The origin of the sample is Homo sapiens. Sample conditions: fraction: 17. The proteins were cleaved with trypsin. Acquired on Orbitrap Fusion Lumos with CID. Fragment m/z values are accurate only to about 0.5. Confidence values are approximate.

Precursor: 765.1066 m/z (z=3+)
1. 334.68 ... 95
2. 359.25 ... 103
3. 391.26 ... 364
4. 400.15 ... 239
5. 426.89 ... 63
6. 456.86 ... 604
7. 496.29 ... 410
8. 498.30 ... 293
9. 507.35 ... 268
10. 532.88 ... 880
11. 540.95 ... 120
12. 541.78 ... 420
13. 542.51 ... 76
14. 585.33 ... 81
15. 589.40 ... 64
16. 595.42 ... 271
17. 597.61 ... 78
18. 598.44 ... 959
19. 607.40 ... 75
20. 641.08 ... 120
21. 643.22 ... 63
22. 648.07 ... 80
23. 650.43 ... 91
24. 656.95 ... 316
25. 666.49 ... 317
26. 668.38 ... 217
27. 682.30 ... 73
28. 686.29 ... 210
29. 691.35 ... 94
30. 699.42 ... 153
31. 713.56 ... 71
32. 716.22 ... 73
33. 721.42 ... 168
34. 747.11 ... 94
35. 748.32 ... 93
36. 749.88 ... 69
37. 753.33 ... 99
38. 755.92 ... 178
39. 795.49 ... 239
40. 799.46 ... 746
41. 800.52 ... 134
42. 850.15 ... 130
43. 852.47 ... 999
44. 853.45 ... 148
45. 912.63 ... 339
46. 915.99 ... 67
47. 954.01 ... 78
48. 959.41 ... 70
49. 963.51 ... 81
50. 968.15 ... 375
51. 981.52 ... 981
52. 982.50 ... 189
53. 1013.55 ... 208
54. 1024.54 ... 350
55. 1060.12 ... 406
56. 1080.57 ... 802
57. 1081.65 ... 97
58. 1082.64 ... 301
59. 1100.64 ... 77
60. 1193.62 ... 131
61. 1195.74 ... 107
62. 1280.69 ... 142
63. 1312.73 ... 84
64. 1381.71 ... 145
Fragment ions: {"y(3)": 359.25, "y(8)(2+)": 426.89, "y(4)": 496.29, "b(8)(2+)": 507.35, "y(10)(2+)": 540.95, "b(4)": 585.33, "y(5)": 595.42, "b(10)-H2O(2+)": 598.44, "b(10)(2+)": 607.40, "y(12)(2+)": 641.08, "b(11)-H2O(2+)": 648.07, "b(11)(2+)": 656.95, "y(6)": 666.49, "b(5)-H2O": 668.38, "y(13)-H2O(2+)": 682.30, "b(5)": 686.29, "y(13)(2+)": 691.35, "b(12)(2+)": 721.42, "b(13)(2+)": 749.88, "y(7)": 795.49, "b(6)": 799.46, "b(6) M+1": 800.52, "b(15)(2+)": 850.15, "y(8)": 852.47, "y(8) M+1": 853.45, "b(7)": 912.63, "y(9)-H2O": 963.51, "b(17)(2+)": 968.15, "y(9)": 981.52, "y(9) M+1": 982.50, "b(8)": 1013.55, "b(18)(2+)": 1024.54, "b(19)(2+)": 1060.12, "y(10)": 1080.57, "y(10) M+1": 1081.65, "b(9)-H2O": 1082.64, "b(9)": 1100.64, "y(11)": 1193.62, "b(10)-H2O": 1195.74, "y(12)": 1280.69, "b(11)": 1312.73, "y(13)": 1381.71}
ID: [+229.1629]-AANVTLLTSLVEGEAVHLAR
ID confidence: 0.99
PTMs: a TMT 6/10/11-plex tag on the N-terminus | Elemental formula: C98[13C]4H174N27[15N]O31 | Calculated mass: 2292.3004 Da | Precursor error: -1.1 ppm